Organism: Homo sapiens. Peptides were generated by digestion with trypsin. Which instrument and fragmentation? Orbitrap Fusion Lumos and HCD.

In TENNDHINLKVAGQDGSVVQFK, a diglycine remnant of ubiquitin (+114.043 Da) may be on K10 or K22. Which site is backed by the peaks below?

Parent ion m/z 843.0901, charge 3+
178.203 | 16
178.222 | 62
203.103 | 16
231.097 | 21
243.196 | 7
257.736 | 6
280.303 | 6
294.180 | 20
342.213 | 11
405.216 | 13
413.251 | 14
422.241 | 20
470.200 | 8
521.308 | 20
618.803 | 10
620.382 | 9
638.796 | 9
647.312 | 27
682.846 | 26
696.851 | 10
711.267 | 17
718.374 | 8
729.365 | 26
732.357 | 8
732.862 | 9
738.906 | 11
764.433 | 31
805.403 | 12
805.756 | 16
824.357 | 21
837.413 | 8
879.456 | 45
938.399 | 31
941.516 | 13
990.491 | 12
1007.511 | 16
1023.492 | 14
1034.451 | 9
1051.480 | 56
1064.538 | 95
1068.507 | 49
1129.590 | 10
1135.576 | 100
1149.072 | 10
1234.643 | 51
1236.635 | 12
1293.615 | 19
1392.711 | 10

The site is K10, that is, TENNDHINLK[GG]VAGQDGSVVQFK. With the modification on K10 there is a fit to y10 at 1064.538, y11 at 1135.576 and y12 at 1234.643; with it on K22 there is not.

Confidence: firm, 99%
What each peak is: 1135.576 -> y11, 1064.538 -> y10, 1051.480 -> b9, 1234.643 -> y12, 879.456 -> y8, 938.399 -> b8, 764.433 -> y7, 647.312 -> b10^2+, 231.097 -> b2, 824.357 -> b7, 294.180 -> y2, 521.308 -> y4, 422.241 -> y3, 1293.615 -> b10, 711.267 -> b6, 1007.511 -> y9, 203.103 -> a2, 413.251 -> int(K[GG]VA), 1023.492 -> a9, 405.216 -> y3-NH3, 990.491 -> y9-NH3, 738.906 -> y13^2+, 342.213 -> int(K[GG]V), 696.851 -> b11^2+, 1149.072 -> y20^2+, 1392.711 -> b11, 1034.451 -> b9-NH3, 732.862 -> b12^2+ isotope, 638.796 -> b10-NH3^2+, 620.382 -> y5, 732.357 -> b12^2+, 837.413 -> prec-NH3^3+